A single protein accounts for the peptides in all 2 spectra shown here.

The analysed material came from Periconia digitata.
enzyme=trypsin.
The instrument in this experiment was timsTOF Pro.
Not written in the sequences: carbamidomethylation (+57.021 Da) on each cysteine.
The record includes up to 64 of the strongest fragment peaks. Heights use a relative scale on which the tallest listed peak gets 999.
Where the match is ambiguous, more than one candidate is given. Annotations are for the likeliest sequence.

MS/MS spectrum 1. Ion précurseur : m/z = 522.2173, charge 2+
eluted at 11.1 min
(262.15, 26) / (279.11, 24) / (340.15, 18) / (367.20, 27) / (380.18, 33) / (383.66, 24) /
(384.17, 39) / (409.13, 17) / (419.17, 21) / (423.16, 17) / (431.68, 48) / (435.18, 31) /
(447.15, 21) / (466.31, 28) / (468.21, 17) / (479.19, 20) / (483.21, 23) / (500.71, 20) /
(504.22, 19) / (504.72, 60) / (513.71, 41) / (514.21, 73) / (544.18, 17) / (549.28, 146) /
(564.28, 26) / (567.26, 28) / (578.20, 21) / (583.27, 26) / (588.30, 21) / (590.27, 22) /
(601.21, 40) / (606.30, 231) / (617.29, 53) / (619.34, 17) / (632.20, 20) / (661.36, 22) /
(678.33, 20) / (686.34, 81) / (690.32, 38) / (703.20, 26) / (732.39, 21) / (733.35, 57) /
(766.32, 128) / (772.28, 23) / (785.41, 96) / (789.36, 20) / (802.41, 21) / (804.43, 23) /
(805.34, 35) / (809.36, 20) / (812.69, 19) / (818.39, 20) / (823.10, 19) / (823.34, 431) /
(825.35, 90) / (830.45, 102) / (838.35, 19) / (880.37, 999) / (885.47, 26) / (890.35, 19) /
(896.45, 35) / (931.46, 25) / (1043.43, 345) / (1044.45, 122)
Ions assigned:
* 262.15 = y2 +SR
* 549.28 = y4 +TW
* 606.30 = y5 +G
* 766.32 = y6 +C
* 383.66 = y6^2
* 823.34 = y7 +G
* 880.37 = y8 +G
* 805.34 = y7-H2O
* 431.68 = y8-H2O^2
* 578.20 = b6-H2O
* 513.71 = prec-NH3^2
* 1043.43 = prec
Shortlist: {"YGGCGTWSR": "99%"}

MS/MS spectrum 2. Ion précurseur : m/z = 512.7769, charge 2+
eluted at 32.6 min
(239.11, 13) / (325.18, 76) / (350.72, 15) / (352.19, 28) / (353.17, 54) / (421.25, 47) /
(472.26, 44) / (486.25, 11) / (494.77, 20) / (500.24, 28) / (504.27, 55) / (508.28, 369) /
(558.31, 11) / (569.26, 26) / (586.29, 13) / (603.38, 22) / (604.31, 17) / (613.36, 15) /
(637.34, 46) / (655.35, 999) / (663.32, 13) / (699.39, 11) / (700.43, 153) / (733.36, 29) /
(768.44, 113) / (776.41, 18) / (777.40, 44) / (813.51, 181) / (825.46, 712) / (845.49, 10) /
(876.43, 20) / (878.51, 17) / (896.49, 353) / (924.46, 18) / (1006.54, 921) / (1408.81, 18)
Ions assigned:
* 421.25 = y3 +FVR
* 508.28 = y4 +S
* 655.35 = y5 +F
* 768.44 = y6 +L
* 825.46 = y7 +G
* 896.49 = y8 +A
* 604.31 = b6
* 637.34 = y5-H2O
* 239.11 = b3-H2O
* 352.19 = b4-H2O
* 353.17 = b4-NH3
* 500.24 = b5-NH3
* 586.29 = b6-H2O
* 733.36 = b7-H2O
* 504.27 = prec-NH3^2
Shortlist: {"QAGLFSFVR": "99%"}

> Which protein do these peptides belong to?
Carboxypeptidase (PDIGIT_LOCUS3451, A0A9W4XJ54).

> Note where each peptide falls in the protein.
YGGCGTWSR (175-183), QAGLFSFVR (468-476).

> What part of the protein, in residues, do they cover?
18 of 609 residues; coverage 3%.